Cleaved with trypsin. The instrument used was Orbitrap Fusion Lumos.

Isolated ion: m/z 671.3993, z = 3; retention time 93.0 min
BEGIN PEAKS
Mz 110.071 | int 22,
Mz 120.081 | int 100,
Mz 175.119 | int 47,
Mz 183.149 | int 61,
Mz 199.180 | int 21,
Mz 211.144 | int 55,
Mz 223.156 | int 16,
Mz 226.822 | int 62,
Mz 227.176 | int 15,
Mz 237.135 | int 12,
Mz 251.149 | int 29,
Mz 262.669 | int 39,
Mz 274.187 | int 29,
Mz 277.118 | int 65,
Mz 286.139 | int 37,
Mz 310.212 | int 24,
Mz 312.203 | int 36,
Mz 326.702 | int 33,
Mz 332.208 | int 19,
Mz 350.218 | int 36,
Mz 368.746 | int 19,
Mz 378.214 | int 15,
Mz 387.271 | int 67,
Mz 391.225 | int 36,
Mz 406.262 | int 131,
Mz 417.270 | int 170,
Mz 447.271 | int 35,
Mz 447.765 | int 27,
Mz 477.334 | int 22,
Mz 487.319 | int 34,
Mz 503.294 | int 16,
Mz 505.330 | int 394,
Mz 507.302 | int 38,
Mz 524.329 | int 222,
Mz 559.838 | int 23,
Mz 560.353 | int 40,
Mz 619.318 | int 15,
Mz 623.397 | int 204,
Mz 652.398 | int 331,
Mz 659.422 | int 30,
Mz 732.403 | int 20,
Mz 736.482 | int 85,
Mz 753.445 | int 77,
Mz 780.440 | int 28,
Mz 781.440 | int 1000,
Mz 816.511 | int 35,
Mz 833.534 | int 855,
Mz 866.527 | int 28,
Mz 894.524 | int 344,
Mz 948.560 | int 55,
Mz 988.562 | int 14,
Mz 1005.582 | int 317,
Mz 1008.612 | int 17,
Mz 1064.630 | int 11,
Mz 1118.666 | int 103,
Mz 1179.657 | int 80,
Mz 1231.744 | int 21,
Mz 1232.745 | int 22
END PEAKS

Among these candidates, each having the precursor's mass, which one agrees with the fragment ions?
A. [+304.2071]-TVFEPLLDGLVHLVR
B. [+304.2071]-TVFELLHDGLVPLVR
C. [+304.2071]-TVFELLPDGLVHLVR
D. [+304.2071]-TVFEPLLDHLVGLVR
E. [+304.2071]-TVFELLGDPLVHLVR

Answer: E ([+304.2071]-TVFELLGDPLVHLVR). Tally of matched b and y ions: 14 for A, 13 for B, 19 for C, 8 for D and 24 for E.

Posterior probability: 0.99
Peak labels: 110.07 H immonium | 120.08 F immonium | 175.12 y1 | 183.15 int. PL-28 | 199.18 int. LL-28 | 211.14 int. PL | 223.16 int. HL-28 | 227.18 int. LL | 237.14 int. VH | 251.15 int. HL | 262.67 y4^2 | 274.19 y2 | 277.12 int. FE | 286.14 int. LGD | 310.21 int. PLV | 312.20 y5^2 | 350.22 int. LVH | 368.75 y6^2 | 387.27 y3 | 406.26 b1 | 417.27 y7^2 | 447.27 int. PLVH | 477.33 a2 | 487.32 b2-18 | 503.29 y9^2 | 505.33 b2 | 507.30 y4-17 | 524.33 y4 | 559.84 y10^2 | 560.35 int. PLVHL | 623.40 y5 | 652.40 b3 | 659.42 int. PLVHLV | 736.48 y6 | 753.45 a4 | 781.44 b4 | 816.51 y7-17 | 833.53 y7 | 866.53 a5 | 894.52 b5 | 948.56 y8 | 988.56 y9-17 | 1005.58 y9 | 1064.63 b7 | 1118.67 y10 | 1179.66 b8 | 1231.74 y11 | 1232.75 y11 13C